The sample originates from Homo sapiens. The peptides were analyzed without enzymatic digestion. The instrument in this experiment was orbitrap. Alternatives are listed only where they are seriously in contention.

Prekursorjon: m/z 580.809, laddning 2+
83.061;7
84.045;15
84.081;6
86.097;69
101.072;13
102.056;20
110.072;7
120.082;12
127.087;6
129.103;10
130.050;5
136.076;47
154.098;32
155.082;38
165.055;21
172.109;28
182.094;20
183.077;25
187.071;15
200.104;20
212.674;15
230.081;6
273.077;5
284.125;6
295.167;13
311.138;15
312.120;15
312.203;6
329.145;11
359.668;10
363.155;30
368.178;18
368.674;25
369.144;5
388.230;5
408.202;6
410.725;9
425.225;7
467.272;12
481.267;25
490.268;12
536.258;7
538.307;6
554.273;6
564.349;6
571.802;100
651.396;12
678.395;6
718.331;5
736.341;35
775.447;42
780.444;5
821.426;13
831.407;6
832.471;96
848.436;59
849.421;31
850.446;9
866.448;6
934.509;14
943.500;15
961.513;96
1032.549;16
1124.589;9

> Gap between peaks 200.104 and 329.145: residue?
The match is glutamate (E): gap 129.041, residue mass 129.043.

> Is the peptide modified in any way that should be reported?
No modifications to list.

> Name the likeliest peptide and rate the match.
1. QAEGPNRLLY - 0.99

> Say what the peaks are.
- y2, 295.167
- y4, 564.349
- y5, 678.395
- y6, 775.447
- y6²⁺, 388.230
- y7, 832.471
- y8, 961.513
- y8²⁺, 481.267
- y9, 1032.549
- b2, 200.104
- b3, 329.145
- b8, 866.448
- b9²⁺, 490.268
- y8-H2O, 943.500
- b2-H2O, 182.094
- b2-NH3, 183.077
- b3-H2O, 311.138
- b3-NH3, 312.120
- b4-NH3, 369.144
- b7-NH3, 736.341
- b7-H2O²⁺, 368.178
- b7-NH3²⁺, 368.674
- b8-H2O, 848.436
- b8-NH3, 849.421
- a1, 101.072
- a2, 172.109
- precursor-H2O²⁺, 571.802
- int(GP-CO), 127.087
- int(GP), 155.082
- int(EG), 187.071
- int(EGP), 284.125
- int(GPNR), 425.225
- E-H2O immonium, 84.045
- L/I immonium, 86.097
- E immonium, 102.056
- Y immonium, 136.076

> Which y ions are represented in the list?
y2, y4, y5, y6, y7, y8 and y9.